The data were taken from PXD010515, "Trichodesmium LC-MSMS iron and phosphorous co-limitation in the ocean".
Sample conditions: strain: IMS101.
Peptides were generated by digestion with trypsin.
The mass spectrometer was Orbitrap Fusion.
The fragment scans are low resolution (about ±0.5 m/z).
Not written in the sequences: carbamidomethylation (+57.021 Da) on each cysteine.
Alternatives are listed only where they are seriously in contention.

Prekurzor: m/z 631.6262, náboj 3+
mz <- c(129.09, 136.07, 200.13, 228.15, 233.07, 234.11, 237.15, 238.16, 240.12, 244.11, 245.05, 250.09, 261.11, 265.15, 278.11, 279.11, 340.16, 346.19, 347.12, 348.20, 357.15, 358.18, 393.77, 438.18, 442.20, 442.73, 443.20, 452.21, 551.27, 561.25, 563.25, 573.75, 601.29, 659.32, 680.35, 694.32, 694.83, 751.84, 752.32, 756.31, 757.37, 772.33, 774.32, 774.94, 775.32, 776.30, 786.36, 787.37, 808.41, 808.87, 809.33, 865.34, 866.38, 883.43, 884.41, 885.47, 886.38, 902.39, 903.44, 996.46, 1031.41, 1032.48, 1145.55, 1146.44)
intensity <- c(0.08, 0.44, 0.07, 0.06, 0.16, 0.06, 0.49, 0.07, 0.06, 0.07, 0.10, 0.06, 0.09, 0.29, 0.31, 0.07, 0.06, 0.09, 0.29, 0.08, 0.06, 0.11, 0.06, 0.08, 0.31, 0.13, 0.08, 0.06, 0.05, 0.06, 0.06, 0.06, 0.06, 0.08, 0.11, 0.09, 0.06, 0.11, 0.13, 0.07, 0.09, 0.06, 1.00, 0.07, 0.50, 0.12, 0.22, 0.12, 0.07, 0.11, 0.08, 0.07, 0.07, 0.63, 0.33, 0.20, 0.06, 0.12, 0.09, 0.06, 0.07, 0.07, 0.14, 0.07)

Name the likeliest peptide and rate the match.
YNIDELNEKPNTDGRD [0.99]

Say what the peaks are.
136.07 immonium Y, 250.09 a2, 261.11 b2-NH3, 278.11 b2, 347.12 y3, 442.73 y8-H2O^2, 452.21 y8^2, 551.27 b9-H2O^2, 563.25 y5, 573.75 y10^2, 659.32 y6-H2O, 694.32 y12^2, 752.32 y13^2, 756.31 y7-H2O, 757.37 y7-NH3, 774.32 y7, 808.87 y14^2, 865.34 y15^2, 902.39 y8, 1031.41 y9, 1145.55 y10, 1146.44 y10 iso1

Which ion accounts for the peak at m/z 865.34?
The peak at m/z 865.34 is y15^2: the last 15 residues (NIDELNEKPNTDGRD), charge 2+.

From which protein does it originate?
Sodium symporter small subunit domain-containing protein (Tery_3405, Q10Z18), residues 80 to 95.